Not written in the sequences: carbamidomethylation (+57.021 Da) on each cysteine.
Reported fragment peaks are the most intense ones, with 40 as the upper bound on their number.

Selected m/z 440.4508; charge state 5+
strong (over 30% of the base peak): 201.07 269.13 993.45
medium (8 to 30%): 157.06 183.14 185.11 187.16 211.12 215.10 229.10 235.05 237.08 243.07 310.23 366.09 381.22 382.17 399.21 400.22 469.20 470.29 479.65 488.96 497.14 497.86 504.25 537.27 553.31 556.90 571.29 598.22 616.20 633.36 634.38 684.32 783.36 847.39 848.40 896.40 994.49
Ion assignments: 185.11: y1 +R(+10.01) | 400.22: y3 +TN | 201.07: y3 2+ | 537.27: y4 +H | 269.13: y4 2+ | 684.32: y5 +F | 783.36: y6 +V | 896.40: y7 +L | 993.45: y8 +P | 399.21: b3 +K(+8.01)YV | 470.29: b4 +A | 571.29: b5 +T | 556.90: y9-H2O 2+ | 381.22: b3-H2O | 553.31: b5-H2O | 382.17: b3-NH3 or y3-H2O | 994.49: y8 M+1
First choice: K(+8.01)YVATLGVEVHPLVFHTNR(+10.01) (near certain)
PTMs: a heavy SILAC label on K1 and a heavy SILAC label on R19
Molecular formula: C89[13C]12H158N22[15N]6O26
Monoisotopic mass: 2197.2127 Da
Explained intensity: 56%

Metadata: The sample was obtained from Homo sapiens. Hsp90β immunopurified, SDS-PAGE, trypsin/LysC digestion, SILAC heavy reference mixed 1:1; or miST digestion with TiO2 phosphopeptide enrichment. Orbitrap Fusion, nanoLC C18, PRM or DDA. The mass spectrometer was Orbitrap Fusion. Expect fragment mass errors of up to 0.5 m/z.